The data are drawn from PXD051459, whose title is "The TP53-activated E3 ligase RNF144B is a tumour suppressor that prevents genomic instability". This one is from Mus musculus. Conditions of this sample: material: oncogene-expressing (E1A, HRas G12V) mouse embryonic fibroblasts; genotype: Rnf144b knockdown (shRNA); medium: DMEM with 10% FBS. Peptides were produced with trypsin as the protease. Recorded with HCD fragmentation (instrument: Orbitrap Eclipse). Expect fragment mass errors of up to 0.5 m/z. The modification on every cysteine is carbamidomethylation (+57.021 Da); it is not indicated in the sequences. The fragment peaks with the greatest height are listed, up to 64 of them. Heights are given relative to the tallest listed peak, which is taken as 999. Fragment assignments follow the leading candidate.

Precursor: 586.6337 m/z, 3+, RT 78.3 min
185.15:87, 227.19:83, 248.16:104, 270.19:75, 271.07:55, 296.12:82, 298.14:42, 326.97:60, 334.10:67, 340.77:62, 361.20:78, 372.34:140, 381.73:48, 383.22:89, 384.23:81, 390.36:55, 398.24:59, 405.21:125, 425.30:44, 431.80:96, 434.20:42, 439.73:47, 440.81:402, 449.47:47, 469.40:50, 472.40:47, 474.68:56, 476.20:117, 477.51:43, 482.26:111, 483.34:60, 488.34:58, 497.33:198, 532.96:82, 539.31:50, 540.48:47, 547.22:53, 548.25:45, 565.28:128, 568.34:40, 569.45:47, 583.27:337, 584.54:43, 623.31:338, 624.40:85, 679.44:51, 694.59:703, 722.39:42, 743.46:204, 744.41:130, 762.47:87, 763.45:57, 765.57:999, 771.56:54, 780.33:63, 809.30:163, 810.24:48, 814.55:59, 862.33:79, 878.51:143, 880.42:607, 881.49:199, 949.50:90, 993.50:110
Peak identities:
y2: 248.16
y3: 361.20
y4: 476.20
y5: 623.31
y6: 694.59
y7: 765.57
y7^2: 383.22
y8: 878.51
y8^2: 439.73
y9: 949.50
b3: 296.12
b4: 482.26
b5: 583.27
b6^2: 340.77
b7: 809.30
b7^2: 405.21
b8: 880.42
b8^2: 440.81
b9: 993.50
b9^2: 497.33
b10^2: 532.96
b11^2: 568.34
b5-18: 565.28
b8-18^2: 431.80
y5+i: 624.40
b7+i: 810.24
b8+i: 881.49
Top hit: SAHWTPEALAAFDLTK (confidence 99%)
Theoretical neutral mass: 1756.8784 Da | Cleavages seen: 12 of 15 | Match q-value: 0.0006 | Protein match: BRO1 domain-containing protein BROX (Brox, Q8K2Q7) | Residues: 362-377 | Species: Mus musculus | Observed mass: 1756.879 Da